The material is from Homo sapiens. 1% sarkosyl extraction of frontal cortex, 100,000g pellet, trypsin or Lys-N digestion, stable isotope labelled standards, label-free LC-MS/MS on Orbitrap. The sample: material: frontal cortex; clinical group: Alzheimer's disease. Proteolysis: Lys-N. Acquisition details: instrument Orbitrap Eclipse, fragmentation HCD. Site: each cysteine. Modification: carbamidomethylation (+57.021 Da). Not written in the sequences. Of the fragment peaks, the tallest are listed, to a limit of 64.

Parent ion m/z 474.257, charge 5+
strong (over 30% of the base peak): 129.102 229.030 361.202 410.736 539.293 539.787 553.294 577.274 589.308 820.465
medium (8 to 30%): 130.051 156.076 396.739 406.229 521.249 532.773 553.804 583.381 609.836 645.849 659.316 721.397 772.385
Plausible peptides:
#1 KEGHVGLVQELLGRGSSVDSATK 90%
Mods: none
Chemical formula: C100H171N31O35
Calculated mass: 2366.2554 Da
Intensity explained: 50%
Bonds covered: 7 of 22
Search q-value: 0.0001
Organism: Homo sapiens
Order taken from the database: K1-L7, Q9-E10, G13-V18, S20-K23
Explained peaks: y12++ at 589.308, y1-H2O+ at 129.102, b8++ at 410.736, b7++ at 361.202, b8+ at 820.465, b10++ at 539.293, y11++ at 532.773, y4+ at 406.229, b7+ at 721.397, y13++ at 645.849, y5+ at 521.249